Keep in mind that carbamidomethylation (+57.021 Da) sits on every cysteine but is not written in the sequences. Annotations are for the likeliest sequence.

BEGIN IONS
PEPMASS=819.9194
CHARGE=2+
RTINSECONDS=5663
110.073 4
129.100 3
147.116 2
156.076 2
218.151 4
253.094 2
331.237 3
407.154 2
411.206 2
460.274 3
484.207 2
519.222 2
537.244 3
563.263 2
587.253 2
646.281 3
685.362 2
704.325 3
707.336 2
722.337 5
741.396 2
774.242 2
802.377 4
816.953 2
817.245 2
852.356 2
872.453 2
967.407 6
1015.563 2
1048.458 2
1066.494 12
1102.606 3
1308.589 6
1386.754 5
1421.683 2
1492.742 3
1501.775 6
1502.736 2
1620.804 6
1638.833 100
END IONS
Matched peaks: 218.151 [y2 +AK], 331.237 [y3 +I], 460.274 [y4 +E], 1015.563 [y9], 1102.606 [y10 +S], 1386.754 [y13 +GNI], 1501.775 [y14 +N[Deamidated]], 253.094 [b2 +HN[Deamidated]], 537.244 [b5 +GNI], 967.407 [b9], 484.207 [b9++], 1066.494 [b10 +V], 1308.589 [b12 +IE], 1421.683 [b13 +I], 1492.742 [b14 +A], 685.362 [y13-NH3++], 519.222 [b5-H2O], 1048.458 [b10-H2O], 646.281 [b12-NH3++], 1638.833 [precursor], 110.073 [immonium H]
Peptide call: HN[Deamidated]GNISLDDVIEIAK
Confidence in the match: 99%
Competing matches: none found
Error: -1.1 ppm; Precursor neutral mass: 1637.824 Da

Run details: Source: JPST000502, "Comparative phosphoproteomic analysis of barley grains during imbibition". Conditions of this sample: organism: Hordeum vulgare; strain: Golden Promise; material: embryo; extract: phosphopeptide enrichment (HAMMOC, titania). The proteins were cleaved with trypsin. For these measurements the instrument was TripleTOF 5600.